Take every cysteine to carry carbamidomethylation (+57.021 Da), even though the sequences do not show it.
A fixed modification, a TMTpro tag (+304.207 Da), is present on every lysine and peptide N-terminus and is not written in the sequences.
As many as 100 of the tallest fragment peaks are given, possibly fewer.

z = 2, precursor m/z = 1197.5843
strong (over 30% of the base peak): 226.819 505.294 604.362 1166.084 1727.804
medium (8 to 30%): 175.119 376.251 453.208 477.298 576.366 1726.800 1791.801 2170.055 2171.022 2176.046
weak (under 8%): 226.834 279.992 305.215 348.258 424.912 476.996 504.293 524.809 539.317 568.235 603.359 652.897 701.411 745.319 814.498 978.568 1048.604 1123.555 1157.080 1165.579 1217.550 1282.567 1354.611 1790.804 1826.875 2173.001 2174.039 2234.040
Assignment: AEVPLYASM(+15.99)LTQAMDYDR
Confidence: likely, 75%
Could also be: AEVPLYASMLTQAM(+15.99)DYDR, unlikely, 25%
Neutral mass: 2393.154 Da
Peak assignments for the leading candidate:
175.119  y1
453.208  y3
568.235  y4
1790.804  y15
376.251  b1
505.294  b2
604.362  b3
701.411  b4
814.498  b5
1048.604  b7
1282.567  y11-CH4SO
1726.800  y15-CH4SO
348.258  a1
477.298  a2
576.366  a3
1165.579  prec-CH4SO^2
305.215  tag ion

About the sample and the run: Digestion enzyme: trypsin. Instrument: Orbitrap Fusion Lumos.